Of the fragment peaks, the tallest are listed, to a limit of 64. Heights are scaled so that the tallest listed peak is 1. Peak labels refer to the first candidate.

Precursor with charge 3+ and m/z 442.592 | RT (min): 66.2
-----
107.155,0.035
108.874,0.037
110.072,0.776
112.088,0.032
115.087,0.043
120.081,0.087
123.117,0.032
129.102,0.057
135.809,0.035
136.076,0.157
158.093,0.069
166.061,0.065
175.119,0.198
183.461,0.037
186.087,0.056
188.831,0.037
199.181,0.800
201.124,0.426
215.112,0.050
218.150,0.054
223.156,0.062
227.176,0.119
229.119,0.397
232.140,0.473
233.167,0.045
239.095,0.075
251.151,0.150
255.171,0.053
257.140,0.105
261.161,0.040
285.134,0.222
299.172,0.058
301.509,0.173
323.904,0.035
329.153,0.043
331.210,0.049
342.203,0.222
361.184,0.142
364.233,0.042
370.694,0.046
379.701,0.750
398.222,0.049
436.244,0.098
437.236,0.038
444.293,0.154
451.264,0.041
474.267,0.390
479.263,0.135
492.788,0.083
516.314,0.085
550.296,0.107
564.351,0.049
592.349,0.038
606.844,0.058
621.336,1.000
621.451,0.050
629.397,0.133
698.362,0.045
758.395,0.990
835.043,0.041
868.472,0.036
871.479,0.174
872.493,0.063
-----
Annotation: immonium H 110.072; immonium R-NH3 112.088; immonium F 120.081; y1-NH3 158.093; y1 175.119; a2 199.181; int. LD-CO 201.124; y2-NH3 215.112; int. IH-CO 223.156; b2 227.176; int. LD 229.119; y2 232.140; int. FL-CO 233.167; int. IH 251.151; int. HF-CO 257.140; int. FL 261.161; int. HF 285.134; b3 342.203; y3 361.184; int. LIH 364.233; y6-H2O^2 370.694; y6^2 379.701; int. IHF 398.222; y7^2 436.244; y4 474.267; int. DLIH 479.263; y8^2 492.788; y9^2 550.296; y10^2 606.844; y5 621.336; y6 758.395; y7 871.479
Assignment: LLDLIHFLEGR, probability 99%
Formula: C62H100N16O16 | Backbone bonds with an ion: 10 of 10 | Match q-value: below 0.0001 | Observed mass: 1324.754 Da

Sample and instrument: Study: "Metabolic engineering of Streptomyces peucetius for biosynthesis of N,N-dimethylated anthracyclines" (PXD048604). Taxon: Streptomyces peucetius subsp. caesius. enzyme=trypsin. Run on Q Exactive HF, fragmented with HCD.